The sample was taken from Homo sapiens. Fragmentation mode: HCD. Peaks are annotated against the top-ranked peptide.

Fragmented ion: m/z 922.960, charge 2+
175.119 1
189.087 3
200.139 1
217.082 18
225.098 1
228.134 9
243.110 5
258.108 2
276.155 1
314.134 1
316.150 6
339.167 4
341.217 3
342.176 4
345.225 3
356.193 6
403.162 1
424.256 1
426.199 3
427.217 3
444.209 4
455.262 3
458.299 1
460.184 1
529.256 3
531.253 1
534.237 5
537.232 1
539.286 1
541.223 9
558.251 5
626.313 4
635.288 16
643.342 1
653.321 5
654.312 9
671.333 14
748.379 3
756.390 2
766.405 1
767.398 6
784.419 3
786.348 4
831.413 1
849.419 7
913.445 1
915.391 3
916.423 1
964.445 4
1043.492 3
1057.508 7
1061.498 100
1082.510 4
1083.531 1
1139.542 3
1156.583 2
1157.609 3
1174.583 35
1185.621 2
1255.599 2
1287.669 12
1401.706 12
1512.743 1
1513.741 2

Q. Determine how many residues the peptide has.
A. Residues: 16.

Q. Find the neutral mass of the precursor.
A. Computed: 1843.905 Da. Method: (m/z − 1.00728) × 2.

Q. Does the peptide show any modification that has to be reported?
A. No modifications to list.

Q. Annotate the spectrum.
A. 189.087 [a2+] | 200.139 [int. VQ-CO] | 217.082 [b2+] | 228.134 [int. VQ] | 243.110 [int. QN] | 276.155 [y2+] | 314.134 [int. PDT] | 316.150 [b3+] | 341.217 [int. NLL] | 342.176 [int. VQN] | 356.193 [int. QNL] | 426.199 [b4-H2O+] | 427.217 [int. LPDT] | 444.209 [b4+] | 455.262 [int. VQNL] | 531.253 [y9++] | 534.237 [y4+] | 541.223 [b5-NH3+] | 558.251 [b5+] | 635.288 [y5+] | 643.342 [a6+] | 653.321 [b6-H2O+] | 654.312 [b6-NH3+] | 671.333 [b6+] | 766.405 [b7-H2O+] | 767.398 [b7-NH3+] | 784.419 [b7+] | 831.413 [y7-H2O+] | 849.419 [y7+] | 964.445 [y8+] | 1043.492 [y9-H2O+] | 1061.498 [y9+] | 1174.583 [y10+] | 1287.669 [y11+] | 1401.706 [y12+] | 1512.743 [y13-NH3+] | 1513.741 [y13-NH3+ 13C]

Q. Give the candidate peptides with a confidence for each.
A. SEVQNLLPDTITEEEK (99%)

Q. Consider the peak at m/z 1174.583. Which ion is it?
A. The ion observed at m/z 1174.583 is y10+. It represents the last 10 residues (LPDTITEEEK), charge 1+.

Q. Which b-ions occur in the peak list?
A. b2, b3, b4, b5, b6 and b7.

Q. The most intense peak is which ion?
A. The ion y9+ accounts for m/z 1061.498: the last 9 residues (PDTITEEEK), charge 1+.